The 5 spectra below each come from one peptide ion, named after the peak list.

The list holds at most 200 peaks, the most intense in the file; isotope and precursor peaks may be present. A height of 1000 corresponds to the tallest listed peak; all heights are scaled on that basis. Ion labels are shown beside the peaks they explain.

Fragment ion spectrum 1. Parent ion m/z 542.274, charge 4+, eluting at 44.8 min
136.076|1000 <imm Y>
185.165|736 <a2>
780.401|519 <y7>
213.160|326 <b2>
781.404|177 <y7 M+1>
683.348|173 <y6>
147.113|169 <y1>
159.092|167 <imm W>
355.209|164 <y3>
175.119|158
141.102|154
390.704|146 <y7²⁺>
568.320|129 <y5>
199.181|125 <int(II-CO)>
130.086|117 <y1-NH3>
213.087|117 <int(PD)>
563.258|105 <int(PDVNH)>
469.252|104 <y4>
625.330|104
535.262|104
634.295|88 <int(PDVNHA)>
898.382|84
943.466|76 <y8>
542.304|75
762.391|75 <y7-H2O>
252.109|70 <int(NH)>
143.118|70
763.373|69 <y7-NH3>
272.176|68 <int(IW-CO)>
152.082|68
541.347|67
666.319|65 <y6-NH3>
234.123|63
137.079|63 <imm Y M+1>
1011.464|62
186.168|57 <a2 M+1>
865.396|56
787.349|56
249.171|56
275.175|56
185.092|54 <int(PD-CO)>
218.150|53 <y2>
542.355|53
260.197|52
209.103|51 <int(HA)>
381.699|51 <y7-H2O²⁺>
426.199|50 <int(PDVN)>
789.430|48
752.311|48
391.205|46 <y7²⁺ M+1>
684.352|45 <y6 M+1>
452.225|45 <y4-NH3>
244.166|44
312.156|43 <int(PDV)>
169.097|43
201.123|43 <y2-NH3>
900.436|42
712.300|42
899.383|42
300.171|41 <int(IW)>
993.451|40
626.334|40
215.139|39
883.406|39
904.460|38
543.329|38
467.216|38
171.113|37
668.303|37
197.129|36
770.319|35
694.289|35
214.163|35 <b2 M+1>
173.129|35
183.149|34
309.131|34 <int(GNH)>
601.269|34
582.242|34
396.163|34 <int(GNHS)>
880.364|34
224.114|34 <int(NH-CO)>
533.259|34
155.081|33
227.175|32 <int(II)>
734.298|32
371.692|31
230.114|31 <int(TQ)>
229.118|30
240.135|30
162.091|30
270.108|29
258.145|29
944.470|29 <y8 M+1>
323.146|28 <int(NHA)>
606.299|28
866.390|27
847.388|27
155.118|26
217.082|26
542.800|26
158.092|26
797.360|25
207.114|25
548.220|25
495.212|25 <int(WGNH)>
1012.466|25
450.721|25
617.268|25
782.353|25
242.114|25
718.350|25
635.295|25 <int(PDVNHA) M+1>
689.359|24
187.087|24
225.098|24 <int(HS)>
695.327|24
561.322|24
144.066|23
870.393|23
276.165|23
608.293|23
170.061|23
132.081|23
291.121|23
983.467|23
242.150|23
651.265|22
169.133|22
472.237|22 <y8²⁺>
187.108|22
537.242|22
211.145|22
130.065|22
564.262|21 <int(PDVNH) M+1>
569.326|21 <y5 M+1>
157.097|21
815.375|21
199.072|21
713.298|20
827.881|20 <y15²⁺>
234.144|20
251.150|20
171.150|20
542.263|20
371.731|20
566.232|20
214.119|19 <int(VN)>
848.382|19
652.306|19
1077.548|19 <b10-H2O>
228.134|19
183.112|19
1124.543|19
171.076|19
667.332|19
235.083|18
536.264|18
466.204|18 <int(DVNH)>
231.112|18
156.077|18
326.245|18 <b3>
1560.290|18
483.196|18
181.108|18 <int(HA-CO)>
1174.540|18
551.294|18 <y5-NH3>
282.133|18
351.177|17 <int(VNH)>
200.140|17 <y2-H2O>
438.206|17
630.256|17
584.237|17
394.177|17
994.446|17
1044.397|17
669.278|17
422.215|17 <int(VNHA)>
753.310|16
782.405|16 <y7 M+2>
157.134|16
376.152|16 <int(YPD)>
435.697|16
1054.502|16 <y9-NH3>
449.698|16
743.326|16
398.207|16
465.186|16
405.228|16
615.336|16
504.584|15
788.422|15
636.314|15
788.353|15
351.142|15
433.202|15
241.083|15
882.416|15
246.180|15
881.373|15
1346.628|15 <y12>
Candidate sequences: {"VIIWGNHSSTQYPDVNHAK": 0.99}
Molecular formula: C97H144N28O29
Organism: Homo sapiens
Order taken from the database: V1-I2, G5-H7, S8-Q11

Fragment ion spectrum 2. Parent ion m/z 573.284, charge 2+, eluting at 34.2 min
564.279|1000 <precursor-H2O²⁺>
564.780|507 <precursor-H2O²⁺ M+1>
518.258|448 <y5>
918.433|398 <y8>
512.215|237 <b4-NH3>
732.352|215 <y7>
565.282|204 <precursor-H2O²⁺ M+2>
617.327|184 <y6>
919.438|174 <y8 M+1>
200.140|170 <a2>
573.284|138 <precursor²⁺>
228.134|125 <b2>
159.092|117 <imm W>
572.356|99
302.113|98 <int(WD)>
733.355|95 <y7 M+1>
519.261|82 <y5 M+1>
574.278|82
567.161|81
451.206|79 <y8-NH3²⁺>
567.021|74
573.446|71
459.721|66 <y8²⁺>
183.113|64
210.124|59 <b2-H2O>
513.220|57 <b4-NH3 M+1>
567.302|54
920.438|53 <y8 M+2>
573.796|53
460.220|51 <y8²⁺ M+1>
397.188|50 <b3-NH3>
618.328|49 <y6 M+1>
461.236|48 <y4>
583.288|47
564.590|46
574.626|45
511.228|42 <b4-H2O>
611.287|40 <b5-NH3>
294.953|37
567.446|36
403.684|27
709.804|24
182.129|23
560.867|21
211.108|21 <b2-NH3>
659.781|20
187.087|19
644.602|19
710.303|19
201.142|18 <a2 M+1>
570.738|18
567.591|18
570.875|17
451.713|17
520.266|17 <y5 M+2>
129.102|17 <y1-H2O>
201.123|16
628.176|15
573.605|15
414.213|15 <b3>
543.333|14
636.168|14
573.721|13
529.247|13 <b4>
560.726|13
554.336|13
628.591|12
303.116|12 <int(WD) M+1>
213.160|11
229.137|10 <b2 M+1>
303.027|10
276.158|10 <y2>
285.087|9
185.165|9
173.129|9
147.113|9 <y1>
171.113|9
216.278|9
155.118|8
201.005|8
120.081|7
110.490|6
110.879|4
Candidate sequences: {"QVWDVGGQEK": 0.99}
Molecular formula: C50H76N14O17
Organism: Homo sapiens
Order taken from the database: Q1-V2, G7-Q8

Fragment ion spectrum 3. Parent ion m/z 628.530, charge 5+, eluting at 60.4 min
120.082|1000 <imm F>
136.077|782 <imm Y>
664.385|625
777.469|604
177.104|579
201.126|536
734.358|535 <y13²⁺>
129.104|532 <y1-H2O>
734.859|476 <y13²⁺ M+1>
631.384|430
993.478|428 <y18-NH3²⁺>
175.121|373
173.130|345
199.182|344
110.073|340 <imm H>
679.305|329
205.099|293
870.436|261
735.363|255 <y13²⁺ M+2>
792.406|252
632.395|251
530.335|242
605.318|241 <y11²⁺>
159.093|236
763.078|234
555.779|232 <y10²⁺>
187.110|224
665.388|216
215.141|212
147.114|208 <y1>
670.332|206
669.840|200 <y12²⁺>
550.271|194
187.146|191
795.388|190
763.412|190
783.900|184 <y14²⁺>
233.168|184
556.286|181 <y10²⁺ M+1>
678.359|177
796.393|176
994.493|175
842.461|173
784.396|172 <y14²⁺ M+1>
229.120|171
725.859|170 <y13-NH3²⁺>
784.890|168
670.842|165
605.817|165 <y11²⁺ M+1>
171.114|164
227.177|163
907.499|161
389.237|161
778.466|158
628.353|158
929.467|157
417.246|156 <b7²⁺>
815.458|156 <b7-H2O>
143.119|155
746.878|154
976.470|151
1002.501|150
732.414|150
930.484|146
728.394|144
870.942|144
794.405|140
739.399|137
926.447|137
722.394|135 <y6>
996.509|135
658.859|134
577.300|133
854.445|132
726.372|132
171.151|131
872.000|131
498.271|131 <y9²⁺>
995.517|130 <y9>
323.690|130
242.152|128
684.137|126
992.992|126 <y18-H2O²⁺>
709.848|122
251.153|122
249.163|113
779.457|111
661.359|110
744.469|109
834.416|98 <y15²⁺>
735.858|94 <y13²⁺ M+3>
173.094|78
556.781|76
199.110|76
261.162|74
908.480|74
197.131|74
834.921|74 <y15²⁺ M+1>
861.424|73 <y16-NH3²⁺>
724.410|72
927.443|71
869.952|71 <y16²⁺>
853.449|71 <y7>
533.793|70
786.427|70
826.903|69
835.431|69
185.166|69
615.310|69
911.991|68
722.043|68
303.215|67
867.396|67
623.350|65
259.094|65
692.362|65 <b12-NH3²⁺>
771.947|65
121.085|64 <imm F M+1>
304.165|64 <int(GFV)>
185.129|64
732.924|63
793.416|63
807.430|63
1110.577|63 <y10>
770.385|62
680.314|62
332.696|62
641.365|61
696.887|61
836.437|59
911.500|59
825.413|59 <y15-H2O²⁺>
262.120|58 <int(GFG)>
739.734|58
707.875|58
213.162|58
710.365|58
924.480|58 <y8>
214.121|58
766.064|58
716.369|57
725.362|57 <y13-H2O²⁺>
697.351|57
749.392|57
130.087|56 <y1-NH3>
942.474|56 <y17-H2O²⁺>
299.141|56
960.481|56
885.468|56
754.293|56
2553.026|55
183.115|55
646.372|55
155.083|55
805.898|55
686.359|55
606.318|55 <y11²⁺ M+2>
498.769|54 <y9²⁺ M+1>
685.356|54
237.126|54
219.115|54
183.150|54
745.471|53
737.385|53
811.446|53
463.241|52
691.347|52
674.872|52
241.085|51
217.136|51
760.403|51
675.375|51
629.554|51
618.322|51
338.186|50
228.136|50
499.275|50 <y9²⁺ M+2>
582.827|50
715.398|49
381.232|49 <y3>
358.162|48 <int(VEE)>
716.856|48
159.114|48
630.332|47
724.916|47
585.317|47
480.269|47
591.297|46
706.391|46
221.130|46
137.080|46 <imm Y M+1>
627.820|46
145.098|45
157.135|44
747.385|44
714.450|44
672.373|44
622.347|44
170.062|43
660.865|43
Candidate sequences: {"TKRSRGFGFVTYATVEEVDAAMNARPHK": 0.90}
Molecular formula: C137H216N42O41S
Order taken from the database: T1-F7, G8-Y12, N23-R25, P26-H27

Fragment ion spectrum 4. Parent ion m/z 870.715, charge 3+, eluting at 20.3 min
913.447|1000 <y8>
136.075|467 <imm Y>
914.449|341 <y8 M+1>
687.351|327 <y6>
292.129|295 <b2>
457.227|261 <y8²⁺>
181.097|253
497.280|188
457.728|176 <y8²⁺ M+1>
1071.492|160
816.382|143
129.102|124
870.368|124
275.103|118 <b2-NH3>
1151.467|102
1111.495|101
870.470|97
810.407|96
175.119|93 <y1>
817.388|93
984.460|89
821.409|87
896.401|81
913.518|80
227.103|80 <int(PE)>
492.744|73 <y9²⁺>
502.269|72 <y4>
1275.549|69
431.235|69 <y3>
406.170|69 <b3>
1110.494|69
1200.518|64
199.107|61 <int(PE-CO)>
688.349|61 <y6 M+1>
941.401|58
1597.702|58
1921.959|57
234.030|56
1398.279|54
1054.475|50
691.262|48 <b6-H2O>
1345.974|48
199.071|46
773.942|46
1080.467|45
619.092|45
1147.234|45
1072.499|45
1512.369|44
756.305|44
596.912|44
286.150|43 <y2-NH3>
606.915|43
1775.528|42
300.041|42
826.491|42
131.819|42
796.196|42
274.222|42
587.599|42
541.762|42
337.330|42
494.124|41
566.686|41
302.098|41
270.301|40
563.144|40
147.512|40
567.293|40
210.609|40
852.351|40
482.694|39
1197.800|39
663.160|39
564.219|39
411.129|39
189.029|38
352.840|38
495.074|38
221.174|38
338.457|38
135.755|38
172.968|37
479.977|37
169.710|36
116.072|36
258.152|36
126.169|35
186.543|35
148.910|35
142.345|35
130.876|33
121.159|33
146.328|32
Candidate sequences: {"YQNSESGEKNEGSESAPEGQAQQR": 0.90}
Molecular formula: C103H160N34O46
Organism: Homo sapiens
Order taken from the database: Y1-Q2, S4-S15, P17-E18, G19-Q20

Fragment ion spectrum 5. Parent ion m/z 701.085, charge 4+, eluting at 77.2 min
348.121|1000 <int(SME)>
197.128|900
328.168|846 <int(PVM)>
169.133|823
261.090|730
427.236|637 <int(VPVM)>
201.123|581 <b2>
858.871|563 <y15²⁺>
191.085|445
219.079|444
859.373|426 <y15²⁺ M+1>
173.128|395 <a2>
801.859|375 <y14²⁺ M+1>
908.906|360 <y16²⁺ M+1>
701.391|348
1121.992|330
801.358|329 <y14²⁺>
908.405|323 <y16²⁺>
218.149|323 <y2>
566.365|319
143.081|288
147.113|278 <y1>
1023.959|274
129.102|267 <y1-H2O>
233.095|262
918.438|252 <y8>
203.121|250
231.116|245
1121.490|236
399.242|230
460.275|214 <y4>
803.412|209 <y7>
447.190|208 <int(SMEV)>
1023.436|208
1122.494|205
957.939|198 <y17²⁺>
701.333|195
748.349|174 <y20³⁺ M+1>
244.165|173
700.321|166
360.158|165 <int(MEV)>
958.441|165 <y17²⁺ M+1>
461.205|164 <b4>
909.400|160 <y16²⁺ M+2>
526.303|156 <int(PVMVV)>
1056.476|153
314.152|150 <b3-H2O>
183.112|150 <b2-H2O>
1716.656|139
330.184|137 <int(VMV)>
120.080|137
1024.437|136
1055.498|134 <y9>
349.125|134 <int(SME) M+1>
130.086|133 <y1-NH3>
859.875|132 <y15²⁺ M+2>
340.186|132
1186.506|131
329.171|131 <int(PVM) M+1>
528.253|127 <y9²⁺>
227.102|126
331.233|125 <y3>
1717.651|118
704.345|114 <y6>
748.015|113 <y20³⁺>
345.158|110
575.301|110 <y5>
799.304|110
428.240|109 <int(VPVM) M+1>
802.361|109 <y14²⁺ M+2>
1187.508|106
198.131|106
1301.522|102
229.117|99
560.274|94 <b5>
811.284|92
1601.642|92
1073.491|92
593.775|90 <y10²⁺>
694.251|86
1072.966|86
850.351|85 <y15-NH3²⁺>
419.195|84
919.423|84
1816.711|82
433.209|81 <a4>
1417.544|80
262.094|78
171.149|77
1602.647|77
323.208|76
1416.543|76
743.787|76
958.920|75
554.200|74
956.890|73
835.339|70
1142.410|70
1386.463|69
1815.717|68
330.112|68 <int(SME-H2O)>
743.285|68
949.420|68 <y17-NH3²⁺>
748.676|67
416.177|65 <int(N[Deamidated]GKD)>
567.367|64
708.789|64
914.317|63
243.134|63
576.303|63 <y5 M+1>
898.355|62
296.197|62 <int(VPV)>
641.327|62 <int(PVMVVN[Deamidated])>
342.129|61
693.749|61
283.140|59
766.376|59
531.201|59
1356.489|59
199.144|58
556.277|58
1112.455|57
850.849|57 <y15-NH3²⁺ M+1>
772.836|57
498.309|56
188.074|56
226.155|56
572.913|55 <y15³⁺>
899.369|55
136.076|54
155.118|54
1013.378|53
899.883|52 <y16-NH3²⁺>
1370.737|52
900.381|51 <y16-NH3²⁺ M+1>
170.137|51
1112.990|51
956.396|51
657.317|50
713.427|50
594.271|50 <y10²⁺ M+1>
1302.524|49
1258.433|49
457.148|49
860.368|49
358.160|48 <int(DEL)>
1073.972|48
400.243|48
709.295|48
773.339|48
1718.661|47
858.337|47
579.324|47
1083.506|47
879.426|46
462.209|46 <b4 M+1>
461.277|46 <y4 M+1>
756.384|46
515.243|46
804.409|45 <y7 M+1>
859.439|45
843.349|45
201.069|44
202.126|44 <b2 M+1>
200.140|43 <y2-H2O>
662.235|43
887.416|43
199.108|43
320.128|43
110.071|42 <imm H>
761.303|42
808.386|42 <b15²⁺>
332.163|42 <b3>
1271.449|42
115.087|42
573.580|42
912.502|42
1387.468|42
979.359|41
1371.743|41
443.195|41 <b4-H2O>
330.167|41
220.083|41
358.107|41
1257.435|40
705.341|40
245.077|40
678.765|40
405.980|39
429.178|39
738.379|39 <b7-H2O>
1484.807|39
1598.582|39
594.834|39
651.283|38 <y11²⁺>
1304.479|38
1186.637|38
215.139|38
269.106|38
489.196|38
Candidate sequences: {"ISMEVPVMVVN[Deamidated]GKDDMHDVEDELAK": 0.99}
Molecular formula: C118H193N29O43S3
Organism: Homo sapiens
Order taken from the database: I1-S2, P6-M8, G12-D14

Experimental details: The biological source of the sample is Homo sapiens. Fragmentation was carried out by HCD.